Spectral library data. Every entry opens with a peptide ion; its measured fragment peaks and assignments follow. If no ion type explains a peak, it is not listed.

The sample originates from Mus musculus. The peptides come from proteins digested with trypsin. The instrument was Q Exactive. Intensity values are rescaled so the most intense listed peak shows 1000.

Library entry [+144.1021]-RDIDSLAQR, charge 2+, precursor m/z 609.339
574.33 / 1000 y5
600.83 / 835 parent-NH3 2+
175.12 / 704 y1
644.35 / 700 b4
917.47 / 460 y8
802.44 / 307 y7
915.50 / 268 b7
145.11 / 222 whole tag
844.47 / 198 b6
816.47 / 187 a6
286.15 / 182 y2-NH3
731.38 / 179 b5
887.51 / 177 a7
689.36 / 163 y6
627.32 / 162 b4-NH3
1043.56 / 161 b8
416.24 / 160 b2
366.19 / 156 b5 2+
399.21 / 154 b2-NH3
357.19 / 147 y3-NH3
158.09 / 142 y1-NH3
1015.57 / 137 a8
600.34 / 124 parent-H2O 2+
900.44 / 109 y8-NH3
713.37 / 94 b5-H2O
714.36 / 92 b5-NH3
413.73 / 85 b6-H2O 2+
374.21 / 80 y3
422.73 / 79 b6 2+
303.18 / 75 y2
322.68 / 73 b4 2+
458.26 / 72 b7 2+
101.07 / 71 imm(Q)
200.10 / 71 int AQ
827.44 / 70 b6-NH3
512.29 / 69 b3-NH3
899.46 / 67 y8-H2O
112.09 / 64 imm(R-NH3)
898.47 / 63 b7-NH3
Match probability: 0.99

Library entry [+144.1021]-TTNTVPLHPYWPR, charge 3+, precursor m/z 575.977
718.37 / 1000 y5
110.07 / 915 imm(H)
136.08 / 512 imm(Y)
544.29 / 343 b4-H2O
175.12 / 339 y1
562.30 / 311 b4
661.36 / 304 b5
145.11 / 298 whole tag
1065.56 / 242 y8
643.35 / 224 b5-H2O
621.31 / 146 y4
461.25 / 140 b3
261.12 / 138 int PY
255.15 / 136 y2-NH3
855.43 / 107 y6
272.17 / 102 y2
458.25 / 101 y3
158.09 / 85 y1-NH3
233.13 / 81 int PY-CO
235.12 / 81 int HP
447.20 / 79 int PYW
246.16 / 71 b1
159.09 / 62 imm(W)
758.42 / 56 b6
871.50 / 54 b7
359.69 / 54 y5 2+
534.30 / 53 a4
428.22 / 50 y6 2+
Match probability: 0.99

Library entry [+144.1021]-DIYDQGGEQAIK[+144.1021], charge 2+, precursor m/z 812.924
260.14 / 1000 b1
291.21 / 751 y1
651.31 / 395 b4
373.22 / 342 b2
404.30 / 323 y2
145.11 / 232 whole tag
475.34 / 193 y3
846.48 / 157 y7
508.29 / 137 a3
345.23 / 137 a2
536.28 / 127 b3
957.52 / 91 y8-NH3
243.11 / 78 int QGG
244.09 / 77 int GGE
779.37 / 73 b5
1022.46 / 72 b8
603.40 / 63 y4
789.46 / 60 y6
372.15 / 57 int QGGE
Match probability: 0.99

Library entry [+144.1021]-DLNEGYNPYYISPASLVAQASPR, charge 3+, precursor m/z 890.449
950.43 / 1000 b7
136.08 / 788 imm(Y)
1096.61 / 780 y11
1183.65 / 464 y12
836.39 / 456 b6
673.33 / 448 b5
616.30 / 289 b4
487.26 / 285 b3
233.13 / 285 int PY-CO
928.52 / 273 y9
145.11 / 236 whole tag
175.12 / 229 y1
255.15 / 225 y2-NH3
629.34 / 208 y6
1296.72 / 184 y13
728.41 / 179 y7
808.40 / 170 a6
169.10 / 152 int PA
558.30 / 137 y5
999.56 / 137 y10
261.12 / 120 int PY
359.20 / 120 y3
373.22 / 118 b2
1210.55 / 112 b9
272.17 / 108 y2
185.09 / 101 int SP
841.49 / 98 y8
933.41 / 95 b7-NH3
157.10 / 86 int SP-CO
238.12 / 85 int SPA-H2O
256.13 / 78 int SPA
260.14 / 75 b1
278.11 / 70 int YN
Match probability: 0.99